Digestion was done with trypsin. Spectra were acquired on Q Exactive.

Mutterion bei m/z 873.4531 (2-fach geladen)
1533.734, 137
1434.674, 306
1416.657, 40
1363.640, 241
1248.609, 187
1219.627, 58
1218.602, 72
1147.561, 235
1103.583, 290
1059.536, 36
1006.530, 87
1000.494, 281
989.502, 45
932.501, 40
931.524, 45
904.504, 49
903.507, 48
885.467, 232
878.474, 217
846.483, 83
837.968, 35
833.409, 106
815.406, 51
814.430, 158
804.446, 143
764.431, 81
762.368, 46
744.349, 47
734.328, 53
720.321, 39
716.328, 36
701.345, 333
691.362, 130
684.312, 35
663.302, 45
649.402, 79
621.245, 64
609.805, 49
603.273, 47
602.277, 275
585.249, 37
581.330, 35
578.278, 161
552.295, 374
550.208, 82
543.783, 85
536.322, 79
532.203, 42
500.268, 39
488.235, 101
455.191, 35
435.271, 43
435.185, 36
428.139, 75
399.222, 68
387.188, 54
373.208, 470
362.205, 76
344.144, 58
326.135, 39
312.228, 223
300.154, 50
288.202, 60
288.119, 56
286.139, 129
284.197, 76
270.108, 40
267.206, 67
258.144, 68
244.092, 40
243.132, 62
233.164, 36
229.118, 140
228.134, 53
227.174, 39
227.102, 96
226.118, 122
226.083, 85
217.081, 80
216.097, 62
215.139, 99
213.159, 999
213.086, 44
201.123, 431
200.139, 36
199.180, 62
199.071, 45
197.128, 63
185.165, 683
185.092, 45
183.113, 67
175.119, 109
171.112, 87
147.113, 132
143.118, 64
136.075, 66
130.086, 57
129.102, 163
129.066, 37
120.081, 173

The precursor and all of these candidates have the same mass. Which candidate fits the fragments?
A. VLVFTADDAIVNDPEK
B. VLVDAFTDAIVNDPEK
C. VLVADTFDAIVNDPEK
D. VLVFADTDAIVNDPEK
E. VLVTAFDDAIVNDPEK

VLVADTFDAIVNDPEK (C).

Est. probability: 99%
Fragment ions: 120.081 (imm F); 129.102 (y(1)-H2O); 130.086 (y(1)-NH3); 143.118 (int VA-CO); 147.113 (y(1)); 171.112 (int VA); 185.092 (int DP-CO); 185.165 (a(2)); 199.071 (int DT-H2O); 213.086 (int DP); 213.159 (b(2)); 217.081 (int DT); 227.102 (int PE); 258.144 (y(2)-H2O); 270.108 (int ADT-H2O); 284.197 (int LVA); 286.139 (int VAD); 288.119 (int ADT); 300.154 (int DAI); 312.228 (b(3)); 373.208 (y(3)); 387.188 (int VADT); 399.222 (int LVAD); 435.185 (int ADTF); 488.235 (y(4)); 581.330 (b(6)-H2O); 585.249 (y(5)-NH3); 602.277 (y(5)); 701.345 (y(6)); 814.430 (y(7)); 815.406 (y(15)-NH3++); 885.467 (y(8)); 1000.494 (y(9)); 1147.561 (y(10)); 1248.609 (y(11)); 1363.640 (y(12)); 1416.657 (y(13)-H2O); 1434.674 (y(13)); 1533.734 (y(14))